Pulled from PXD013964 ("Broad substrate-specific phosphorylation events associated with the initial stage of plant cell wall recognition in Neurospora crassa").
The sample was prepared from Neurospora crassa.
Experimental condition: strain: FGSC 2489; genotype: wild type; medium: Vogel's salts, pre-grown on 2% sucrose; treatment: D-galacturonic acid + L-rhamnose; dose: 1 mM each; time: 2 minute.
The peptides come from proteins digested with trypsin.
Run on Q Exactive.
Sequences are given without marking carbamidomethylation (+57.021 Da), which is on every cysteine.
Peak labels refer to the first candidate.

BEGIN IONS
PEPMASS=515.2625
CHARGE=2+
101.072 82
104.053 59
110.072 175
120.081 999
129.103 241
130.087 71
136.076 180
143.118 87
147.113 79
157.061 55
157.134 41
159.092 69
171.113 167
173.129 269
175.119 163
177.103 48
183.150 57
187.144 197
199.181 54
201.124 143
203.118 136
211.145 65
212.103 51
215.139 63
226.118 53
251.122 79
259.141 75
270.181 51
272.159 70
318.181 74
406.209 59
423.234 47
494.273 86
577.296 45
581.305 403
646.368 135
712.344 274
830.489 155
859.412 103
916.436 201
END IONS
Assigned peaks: 423.234 y3 +FSR(me), 494.273 y4 +A, 581.305 y5 +S, 712.344 y6 +M, 859.412 y7 +F, 916.436 y8 +G, 171.113 b2 +LG, 318.181 b3 +F, 259.141 y2-NH3, 406.209 y3-NH3, 143.118 a2, 104.053 M immonium, 120.081 F immonium
Peptide matches:
* LGFMSAFSR(me) | 0.40
Measured neutral mass: 1028.510 Da